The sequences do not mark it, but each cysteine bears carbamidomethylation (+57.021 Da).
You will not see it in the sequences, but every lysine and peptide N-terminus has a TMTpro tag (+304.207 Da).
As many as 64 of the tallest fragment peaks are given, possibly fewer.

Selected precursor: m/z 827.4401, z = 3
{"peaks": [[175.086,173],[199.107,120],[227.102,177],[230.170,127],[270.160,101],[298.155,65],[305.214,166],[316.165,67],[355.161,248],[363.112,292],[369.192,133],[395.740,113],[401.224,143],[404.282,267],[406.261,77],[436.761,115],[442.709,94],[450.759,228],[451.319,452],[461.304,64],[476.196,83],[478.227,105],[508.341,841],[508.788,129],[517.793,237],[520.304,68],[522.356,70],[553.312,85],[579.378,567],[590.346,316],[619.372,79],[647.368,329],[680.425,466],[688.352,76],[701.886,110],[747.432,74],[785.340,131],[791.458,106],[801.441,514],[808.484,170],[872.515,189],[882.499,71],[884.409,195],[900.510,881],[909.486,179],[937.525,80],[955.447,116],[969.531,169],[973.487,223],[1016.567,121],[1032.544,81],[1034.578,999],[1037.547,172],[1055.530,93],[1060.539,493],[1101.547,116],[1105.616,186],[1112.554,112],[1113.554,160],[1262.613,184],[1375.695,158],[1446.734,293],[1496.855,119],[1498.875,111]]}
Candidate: VGEGPGVCW[+15.9949]LAPEQTAGK - fairly confident, 90%
Mods: oxidation on W9
Chemical formula: C97[13C]14H176N24[15N]4O33S
Calculated mass: 2479.3026 Da
Error: -1.7 ppm
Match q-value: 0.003
Source protein: Aminopeptidase B (RNPEP, Q9H4A4)
Protein positions: 144-161
Species: Homo sapiens
Residues whose order the peaks leave open: P5-G6
Peak labels: 199.107 int(PE-CO); 227.102 int(PE); 305.214 tag ion; 316.165 int(W[+15.9949]L); 355.161 int(PEQ); 363.112 int(CW[+15.9949]); 395.740 y(5)-H2O^2; 404.282 b(1); 451.319 y(1); 461.304 b(2); 476.196 int(CW[+15.9949]L); 508.341 y(2); 508.788 y(7)-H2O^2; 517.793 y(7)^2; 553.312 y(8)^2; 579.378 y(3); 590.346 b(3); 619.372 a(4); 647.368 b(4); 680.425 y(4); 701.886 y(10)-H2O^2; 791.458 y(5)-NH3; 801.441 b(6); 808.484 y(5); 872.515 a(7); 882.499 b(7)-H2O; 900.510 b(7); 937.525 y(6); 1016.567 y(7)-H2O; 1032.544 a(8); 1034.578 y(7); 1060.539 b(8); 1105.616 y(8); 1262.613 b(9); 1375.695 b(10); 1446.734 b(11)

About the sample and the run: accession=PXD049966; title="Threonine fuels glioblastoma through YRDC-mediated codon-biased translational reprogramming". Sample origin: Homo sapiens. Experimental condition: strain: GSC456; material: glioblastoma stem cells; health: glioblastoma; fraction: 04. Protease: trypsin. Acquisition details: instrument Orbitrap Fusion Lumos, fragmentation HCD.